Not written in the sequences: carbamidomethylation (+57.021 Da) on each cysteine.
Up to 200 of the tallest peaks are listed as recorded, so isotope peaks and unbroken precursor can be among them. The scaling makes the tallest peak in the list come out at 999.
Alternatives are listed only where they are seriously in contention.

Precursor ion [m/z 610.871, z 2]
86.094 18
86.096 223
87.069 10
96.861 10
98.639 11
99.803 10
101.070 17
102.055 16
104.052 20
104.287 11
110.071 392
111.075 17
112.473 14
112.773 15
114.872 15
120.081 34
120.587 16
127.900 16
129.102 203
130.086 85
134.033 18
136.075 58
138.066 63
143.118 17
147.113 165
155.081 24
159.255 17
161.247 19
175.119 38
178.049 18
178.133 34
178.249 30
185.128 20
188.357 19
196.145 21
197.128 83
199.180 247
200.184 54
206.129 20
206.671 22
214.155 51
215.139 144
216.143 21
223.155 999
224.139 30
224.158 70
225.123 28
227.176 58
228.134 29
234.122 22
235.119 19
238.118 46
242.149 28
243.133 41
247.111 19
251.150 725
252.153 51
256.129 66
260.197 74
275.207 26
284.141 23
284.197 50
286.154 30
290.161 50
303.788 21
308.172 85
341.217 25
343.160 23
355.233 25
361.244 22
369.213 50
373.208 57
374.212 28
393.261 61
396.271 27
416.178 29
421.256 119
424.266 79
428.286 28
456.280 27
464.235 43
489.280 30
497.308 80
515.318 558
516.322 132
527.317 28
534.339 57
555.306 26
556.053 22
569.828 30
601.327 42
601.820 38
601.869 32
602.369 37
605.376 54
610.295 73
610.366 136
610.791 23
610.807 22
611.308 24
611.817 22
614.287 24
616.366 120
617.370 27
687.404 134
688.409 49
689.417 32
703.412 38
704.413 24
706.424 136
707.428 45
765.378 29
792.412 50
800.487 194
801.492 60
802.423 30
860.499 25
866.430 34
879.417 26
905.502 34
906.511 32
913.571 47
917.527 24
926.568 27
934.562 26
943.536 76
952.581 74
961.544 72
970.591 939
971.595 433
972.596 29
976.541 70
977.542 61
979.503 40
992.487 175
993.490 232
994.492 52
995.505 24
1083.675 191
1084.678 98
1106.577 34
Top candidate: HIGILATPGTIK, almost certain
Modified residues: none; Elemental formula: C56H97N15O15; Monoisotopic mass: 1219.7289 Da; Bond coverage: 10 of 11; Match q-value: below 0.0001; Protein match: Glutamate racemase (murI, A0A2D3L6E5)
Fragment matches:
| m/z | ion |
|---|---|
| 86.096 | immonium L/I |
| 110.071 | immonium H |
| 111.075 | immonium H 13C |
| 129.102 | y1-18 |
| 130.086 | y1-17 |
| 147.113 | y1 |
| 155.081 | int. PG |
| 185.128 | int. LA |
| 197.128 | int. TI-18 |
| 199.180 | int. IL-28 |
| 200.184 | int. IL-28 13C |
| 215.139 | int. TI |
| 216.143 | int. TI 13C |
| 223.155 | a2 |
| 224.158 | a2 13C |
| 227.176 | int. IL |
| 238.118 | int. TPG-18 |
| 251.150 | b2 |
| 252.153 | b2 13C |
| 256.129 | int. TPG |
| 260.197 | y2 |
| 284.197 | int. IGI |
| 290.161 | b3-18 |
| 308.172 | b3 |
| 361.244 | y3 |
| 369.213 | int. PGTI |
| 393.261 | a4 |
| 421.256 | b4 |
| 497.308 | y5-18 |
| 515.318 | y5 |
| 516.322 | y5 13C |
| 534.339 | b5 |
| 601.869 | prec-18^2 |
| 602.369 | prec-18^2 13C |
| 605.376 | b6 |
| 616.366 | y6 |
| 617.370 | y6 13C |
| 687.404 | y7 |
| 688.409 | y7 13C |
| 689.417 | y7 13C2 |
| 706.424 | b7 |
| 707.428 | b7 13C |
| 800.487 | y8 |
| 801.492 | y8 13C |
| 860.499 | b9 |
| 913.571 | y9 |
| 943.536 | b10-18 |
| 952.581 | y10-18 |
| 961.544 | b10 |
| 970.591 | y10 |
| 971.595 | y10 13C |
| 972.596 | y10 13C2 |
| 1083.675 | y11 |
| 1084.678 | y11 13C |
Likely also present: QIITDM(+15.99)AALTK (2+, m/z 610.83): b2 242.149, b3 355.233, b4 456.280, y7 765.378, y8 866.430

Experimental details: Source organism: Prevotella intermedia ATCC 25611 = DSM 20706. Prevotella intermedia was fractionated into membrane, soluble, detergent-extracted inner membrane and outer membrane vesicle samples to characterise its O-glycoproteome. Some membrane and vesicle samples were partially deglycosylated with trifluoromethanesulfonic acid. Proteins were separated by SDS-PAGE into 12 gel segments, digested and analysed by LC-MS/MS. The sample: strain: ATCC 25611. Protease used: trypsin. Which instrument? Orbitrap Fusion Lumos.